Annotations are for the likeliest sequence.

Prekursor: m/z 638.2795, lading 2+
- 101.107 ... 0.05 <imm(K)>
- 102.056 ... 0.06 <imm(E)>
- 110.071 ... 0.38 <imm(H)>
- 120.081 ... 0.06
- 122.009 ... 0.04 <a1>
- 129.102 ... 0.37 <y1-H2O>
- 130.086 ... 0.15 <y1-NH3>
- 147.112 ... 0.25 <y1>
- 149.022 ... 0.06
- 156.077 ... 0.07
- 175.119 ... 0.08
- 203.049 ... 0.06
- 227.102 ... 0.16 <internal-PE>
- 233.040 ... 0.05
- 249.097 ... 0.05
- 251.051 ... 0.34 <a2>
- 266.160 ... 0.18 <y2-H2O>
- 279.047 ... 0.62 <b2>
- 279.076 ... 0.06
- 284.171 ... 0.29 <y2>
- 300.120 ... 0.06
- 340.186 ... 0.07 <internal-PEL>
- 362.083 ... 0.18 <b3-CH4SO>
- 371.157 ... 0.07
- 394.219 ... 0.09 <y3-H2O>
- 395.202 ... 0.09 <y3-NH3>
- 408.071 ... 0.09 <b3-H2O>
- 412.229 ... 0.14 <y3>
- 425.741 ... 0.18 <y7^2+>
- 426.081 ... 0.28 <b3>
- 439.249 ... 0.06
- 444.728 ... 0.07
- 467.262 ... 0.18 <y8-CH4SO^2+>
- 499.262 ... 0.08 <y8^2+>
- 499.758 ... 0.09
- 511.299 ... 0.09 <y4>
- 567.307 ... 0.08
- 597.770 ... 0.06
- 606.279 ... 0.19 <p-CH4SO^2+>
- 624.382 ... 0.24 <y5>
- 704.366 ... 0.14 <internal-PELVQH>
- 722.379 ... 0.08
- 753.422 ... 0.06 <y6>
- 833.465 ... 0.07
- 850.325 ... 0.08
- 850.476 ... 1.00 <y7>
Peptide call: C(mmts)EM(ox)PELVQHK (99%)
Modifications: methylthio (MMTS) blocking on C1 and oxidation on M3; Precursor mass error: -1.0 ppm; Taxon: Homo sapiens; Order not fixed by the main ion series: C1-E2

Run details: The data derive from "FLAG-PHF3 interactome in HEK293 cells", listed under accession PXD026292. The sample is from Homo sapiens. Experimental condition: strain: HEK293T; material: cells (anti-FLAG immunoprecipitate); treatment: empty vector control; time: 48 h after transfection; extract: glycine eluate, trypsin digest. Proteolytic enzyme: trypsin. Fragmentation was carried out by HCD, with Q Exactive as the instrument.